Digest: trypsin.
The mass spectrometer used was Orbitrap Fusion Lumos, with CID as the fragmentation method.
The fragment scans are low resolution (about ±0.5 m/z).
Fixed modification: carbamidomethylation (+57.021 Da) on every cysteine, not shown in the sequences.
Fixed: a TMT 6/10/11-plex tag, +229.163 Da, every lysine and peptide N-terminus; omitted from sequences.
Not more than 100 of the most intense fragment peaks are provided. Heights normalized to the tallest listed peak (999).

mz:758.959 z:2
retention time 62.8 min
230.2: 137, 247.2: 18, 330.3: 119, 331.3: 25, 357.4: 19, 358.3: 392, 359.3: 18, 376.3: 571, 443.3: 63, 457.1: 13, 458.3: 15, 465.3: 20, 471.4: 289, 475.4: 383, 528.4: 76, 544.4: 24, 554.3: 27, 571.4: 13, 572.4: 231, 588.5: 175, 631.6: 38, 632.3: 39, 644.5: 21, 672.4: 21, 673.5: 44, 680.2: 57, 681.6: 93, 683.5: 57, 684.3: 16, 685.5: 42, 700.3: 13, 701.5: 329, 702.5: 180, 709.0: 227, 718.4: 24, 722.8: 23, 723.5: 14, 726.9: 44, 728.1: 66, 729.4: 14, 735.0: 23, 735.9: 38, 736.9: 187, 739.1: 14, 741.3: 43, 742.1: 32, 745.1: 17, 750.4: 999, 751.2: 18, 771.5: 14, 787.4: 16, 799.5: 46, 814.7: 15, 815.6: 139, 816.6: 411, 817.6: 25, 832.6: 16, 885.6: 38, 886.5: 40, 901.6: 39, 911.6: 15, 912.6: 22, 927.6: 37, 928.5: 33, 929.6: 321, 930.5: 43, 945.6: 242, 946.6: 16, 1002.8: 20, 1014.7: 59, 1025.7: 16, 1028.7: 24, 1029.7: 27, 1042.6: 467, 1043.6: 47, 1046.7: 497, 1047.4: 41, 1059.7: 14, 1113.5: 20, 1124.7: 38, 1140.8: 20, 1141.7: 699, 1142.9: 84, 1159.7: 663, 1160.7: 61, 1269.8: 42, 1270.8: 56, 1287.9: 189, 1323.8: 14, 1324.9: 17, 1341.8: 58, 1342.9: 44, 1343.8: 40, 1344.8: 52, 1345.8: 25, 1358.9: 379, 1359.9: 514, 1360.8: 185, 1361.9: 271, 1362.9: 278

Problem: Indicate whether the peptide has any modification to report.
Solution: No modification to report.

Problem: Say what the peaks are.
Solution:
ion	m/z
y1 +K	376.3
y2 +V	475.4
y3 +I	588.5
y4 +N	702.5
y5 +N	816.6
y6 +E	945.6
y7 +T	1046.7
y8 +L	1159.7
b1 +Q	358.3
b2 +L	471.4
b3 +T	572.4
b4 +E	701.5
b5 +N	815.6
b6 +N	929.6
b7 +I	1042.6
b8 +V	1141.7
y4-NH3	685.5
y5-NH3	799.5
y6-H2O	927.6
y7-H2O	1028.7
y7-NH3	1029.7
b4-H2O	683.5
b6-H2O	911.6
b6-NH3	912.6
b8-NH3	1124.7
a1	330.3
a2	443.3
a3	544.4
a4	673.5
a6	901.6
a7	1014.7
precursor-H2O²⁺	750.4
y5+i	817.6
b6+i	930.5
y6+i	946.6
b7+i	1043.6
b8+i	1142.9
y8+i	1160.7

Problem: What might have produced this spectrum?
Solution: QLTENNIVK
Confidence: 99%

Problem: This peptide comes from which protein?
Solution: Prefoldin subunit 6 (PFDN6, O15212), residues 36 to 44.

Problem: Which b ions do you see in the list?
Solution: b1, b2, b3, b4, b5, b6, b7 and b8.

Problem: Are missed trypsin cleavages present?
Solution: There are none.